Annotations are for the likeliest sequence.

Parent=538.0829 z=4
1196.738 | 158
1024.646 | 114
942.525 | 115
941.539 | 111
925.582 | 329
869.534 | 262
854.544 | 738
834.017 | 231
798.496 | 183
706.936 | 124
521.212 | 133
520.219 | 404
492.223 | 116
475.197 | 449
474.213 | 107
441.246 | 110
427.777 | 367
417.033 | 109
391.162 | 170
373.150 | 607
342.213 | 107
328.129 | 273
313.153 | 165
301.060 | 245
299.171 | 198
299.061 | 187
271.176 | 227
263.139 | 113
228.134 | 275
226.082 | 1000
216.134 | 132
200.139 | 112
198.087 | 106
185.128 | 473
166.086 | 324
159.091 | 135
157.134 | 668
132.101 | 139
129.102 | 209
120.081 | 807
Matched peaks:
m/z 132.10: y1
m/z 157.13: a2
m/z 185.13: b2
m/z 228.13: internal-GGI
m/z 271.18: a4
m/z 299.17: b4
m/z 427.78: y7(2+)
m/z 798.50: y15(2+)
m/z 834.02: y16(2+)
m/z 854.54: y7
m/z 869.53: y17(2+)
m/z 925.58: y8
m/z 1024.65: y9
m/z 1196.74: y11
Top candidate: LAGGIAAAISKTAVAPIERVKL
Estimated confidence: probable
Modifications: none | Elemental formula: C97H173N27O27 | Calculated monoisotopic mass: 2148.2994 Da | Precursor error: +1.4 ppm | Intensity explained: 40% | Backbone bonds with an ion: 10 of 21 | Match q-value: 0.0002 | Residues whose order the peaks leave open: L1-A2, A8-K11, T12-A13, P16-K21

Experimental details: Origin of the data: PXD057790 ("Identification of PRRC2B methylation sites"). Taxonomy: Homo sapiens. The study asks whether arginines in the RG-rich regions of the human RNA-binding protein PRRC2B are methylated. HA-tagged PRRC2B was immunoprecipitated from transfected HEK 293T cells, digested with chymotrypsin and analysed by LC-MS/MS to map methylated arginines. Sample details: strain: HEK 293T; extract: chymotrypsin digest. The peptides come from proteins digested with chymotrypsin. MS instrument: Q Exactive | fragmentation: HCD.